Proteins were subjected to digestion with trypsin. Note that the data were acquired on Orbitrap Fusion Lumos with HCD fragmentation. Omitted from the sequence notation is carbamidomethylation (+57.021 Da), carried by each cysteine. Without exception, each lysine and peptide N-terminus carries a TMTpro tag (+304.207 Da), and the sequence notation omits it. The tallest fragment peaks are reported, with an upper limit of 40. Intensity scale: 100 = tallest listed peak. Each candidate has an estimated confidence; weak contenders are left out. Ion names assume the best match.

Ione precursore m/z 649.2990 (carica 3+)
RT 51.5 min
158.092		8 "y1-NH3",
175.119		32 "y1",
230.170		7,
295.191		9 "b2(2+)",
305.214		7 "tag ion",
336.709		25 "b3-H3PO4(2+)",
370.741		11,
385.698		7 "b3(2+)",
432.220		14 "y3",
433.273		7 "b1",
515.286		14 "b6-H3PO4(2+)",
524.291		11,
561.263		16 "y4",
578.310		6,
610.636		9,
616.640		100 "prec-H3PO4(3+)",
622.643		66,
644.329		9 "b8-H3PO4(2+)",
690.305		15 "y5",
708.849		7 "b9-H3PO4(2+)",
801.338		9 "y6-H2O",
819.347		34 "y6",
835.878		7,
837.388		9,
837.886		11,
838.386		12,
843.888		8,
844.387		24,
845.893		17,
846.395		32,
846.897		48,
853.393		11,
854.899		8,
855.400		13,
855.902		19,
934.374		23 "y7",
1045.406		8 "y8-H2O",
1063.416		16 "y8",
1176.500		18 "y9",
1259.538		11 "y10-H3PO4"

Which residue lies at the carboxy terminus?
It is arginine (R).

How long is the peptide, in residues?
It has 12 residues.

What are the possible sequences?
QRT(ph)LEDEEEQER (confident)